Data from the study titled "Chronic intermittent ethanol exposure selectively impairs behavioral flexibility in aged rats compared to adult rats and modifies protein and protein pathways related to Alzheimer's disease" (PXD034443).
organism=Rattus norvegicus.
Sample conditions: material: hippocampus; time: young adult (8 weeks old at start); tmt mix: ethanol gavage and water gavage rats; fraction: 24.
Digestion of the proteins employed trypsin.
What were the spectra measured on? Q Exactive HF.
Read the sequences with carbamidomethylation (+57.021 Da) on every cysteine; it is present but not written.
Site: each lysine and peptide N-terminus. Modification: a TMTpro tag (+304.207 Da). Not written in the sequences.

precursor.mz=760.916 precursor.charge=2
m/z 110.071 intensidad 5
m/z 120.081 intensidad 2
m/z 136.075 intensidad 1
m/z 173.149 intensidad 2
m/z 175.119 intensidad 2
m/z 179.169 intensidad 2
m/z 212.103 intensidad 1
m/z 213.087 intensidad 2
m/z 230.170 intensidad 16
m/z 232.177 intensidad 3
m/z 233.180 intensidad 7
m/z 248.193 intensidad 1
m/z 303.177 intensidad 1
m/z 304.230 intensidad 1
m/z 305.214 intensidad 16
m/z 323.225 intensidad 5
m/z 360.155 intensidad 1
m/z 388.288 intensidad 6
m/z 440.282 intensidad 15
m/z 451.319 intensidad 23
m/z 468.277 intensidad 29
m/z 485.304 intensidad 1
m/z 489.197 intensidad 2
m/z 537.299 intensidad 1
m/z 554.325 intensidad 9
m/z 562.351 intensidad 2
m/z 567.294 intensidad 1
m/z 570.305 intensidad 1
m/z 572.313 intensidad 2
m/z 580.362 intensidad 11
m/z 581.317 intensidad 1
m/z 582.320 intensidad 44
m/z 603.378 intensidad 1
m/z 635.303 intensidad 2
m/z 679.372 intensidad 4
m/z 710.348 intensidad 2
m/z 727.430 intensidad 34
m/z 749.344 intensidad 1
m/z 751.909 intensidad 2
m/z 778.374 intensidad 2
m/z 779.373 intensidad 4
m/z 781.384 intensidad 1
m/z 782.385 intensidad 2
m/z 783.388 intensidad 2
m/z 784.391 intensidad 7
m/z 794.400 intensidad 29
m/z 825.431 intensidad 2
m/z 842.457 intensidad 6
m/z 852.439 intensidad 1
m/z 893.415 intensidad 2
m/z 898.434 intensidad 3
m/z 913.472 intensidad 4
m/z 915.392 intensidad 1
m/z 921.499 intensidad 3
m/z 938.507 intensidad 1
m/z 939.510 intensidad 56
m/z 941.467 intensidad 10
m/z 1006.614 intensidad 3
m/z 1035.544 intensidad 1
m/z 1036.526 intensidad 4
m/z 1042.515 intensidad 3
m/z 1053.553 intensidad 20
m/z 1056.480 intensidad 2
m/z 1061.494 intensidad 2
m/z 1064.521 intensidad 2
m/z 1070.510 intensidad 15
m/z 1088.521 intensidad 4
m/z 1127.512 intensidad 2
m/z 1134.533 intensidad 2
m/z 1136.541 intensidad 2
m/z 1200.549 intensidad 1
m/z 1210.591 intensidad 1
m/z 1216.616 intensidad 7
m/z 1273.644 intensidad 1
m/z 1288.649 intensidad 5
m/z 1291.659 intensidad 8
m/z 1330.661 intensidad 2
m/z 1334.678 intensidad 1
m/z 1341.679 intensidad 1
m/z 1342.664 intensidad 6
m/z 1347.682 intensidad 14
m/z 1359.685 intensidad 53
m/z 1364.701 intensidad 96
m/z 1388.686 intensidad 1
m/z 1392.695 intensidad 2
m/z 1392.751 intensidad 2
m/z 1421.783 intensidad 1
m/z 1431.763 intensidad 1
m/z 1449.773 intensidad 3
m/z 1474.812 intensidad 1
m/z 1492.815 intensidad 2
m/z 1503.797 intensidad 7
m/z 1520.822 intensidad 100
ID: YNPDFEK (confidence 0.99)
Calculated mass: 1519.8168 Da
Explained intensity: 58%
Bond coverage: 6 of 6
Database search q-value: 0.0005
Precursor neutral mass: 1519.817 Da
Specificity: one end was not made by the enzyme
Fragment annotation: 120.08 (imm(F)); 136.08 (imm(Y)); 212.10 (int. NP); 213.09 (int. PD); 305.21 (tag ion); 360.16 (int. PDF); 440.28 (a1+); 451.32 (y1+); 468.28 (b1+); 489.20 (int. PDFE); 554.33 (a2+); 562.35 (y2-H2O+); 580.36 (y2+); 582.32 (b2+); 679.37 (b3+); 727.43 (y3+); 751.91 (p-H2O++); 794.40 (b4+); 825.43 (y4-NH3+); 842.46 (y4+); 913.47 (a5+); 921.50 (y5-H2O+); 939.51 (y5+); 941.47 (b5+); 1035.54 (y6-H2O+); 1036.53 (y6-NH3+); 1042.52 (a6+); 1053.55 (y6+); 1070.51 (b6+); 1520.82 (p+)